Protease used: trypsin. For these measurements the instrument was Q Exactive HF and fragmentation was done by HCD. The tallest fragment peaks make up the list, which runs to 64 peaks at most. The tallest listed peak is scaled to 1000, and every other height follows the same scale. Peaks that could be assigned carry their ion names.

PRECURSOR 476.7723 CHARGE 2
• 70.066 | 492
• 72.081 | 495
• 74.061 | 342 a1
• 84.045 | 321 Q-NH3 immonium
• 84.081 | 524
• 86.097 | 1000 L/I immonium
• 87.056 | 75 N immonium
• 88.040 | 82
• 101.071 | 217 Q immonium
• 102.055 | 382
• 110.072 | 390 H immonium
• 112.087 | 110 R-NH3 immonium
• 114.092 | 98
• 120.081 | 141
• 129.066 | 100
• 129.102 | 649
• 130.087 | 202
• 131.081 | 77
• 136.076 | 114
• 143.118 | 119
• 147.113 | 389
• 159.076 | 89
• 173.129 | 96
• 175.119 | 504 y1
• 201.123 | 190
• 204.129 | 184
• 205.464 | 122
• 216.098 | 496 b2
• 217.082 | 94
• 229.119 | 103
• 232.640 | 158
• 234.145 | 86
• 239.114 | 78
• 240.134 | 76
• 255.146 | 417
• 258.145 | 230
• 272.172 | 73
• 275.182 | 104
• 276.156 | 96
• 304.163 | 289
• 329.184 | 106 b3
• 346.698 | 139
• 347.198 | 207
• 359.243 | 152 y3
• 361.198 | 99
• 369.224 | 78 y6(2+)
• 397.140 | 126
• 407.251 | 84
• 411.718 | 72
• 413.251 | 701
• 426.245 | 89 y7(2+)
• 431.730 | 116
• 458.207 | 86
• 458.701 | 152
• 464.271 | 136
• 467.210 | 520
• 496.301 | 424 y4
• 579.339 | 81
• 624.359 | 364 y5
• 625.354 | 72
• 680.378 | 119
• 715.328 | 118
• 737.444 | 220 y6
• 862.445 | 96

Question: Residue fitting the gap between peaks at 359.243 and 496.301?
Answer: The gap equals 137.058 and corresponds to histidine (H), which has a residue mass of 137.059.

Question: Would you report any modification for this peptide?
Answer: None.

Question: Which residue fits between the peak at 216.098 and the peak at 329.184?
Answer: The residue mass of leucine or isoleucine (L/I) is 113.084, which matches the gap of 113.086.

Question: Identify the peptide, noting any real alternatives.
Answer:
1. TNLQHAIR (99%)

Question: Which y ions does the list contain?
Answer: y1, y3, y4, y5, y6 and y7.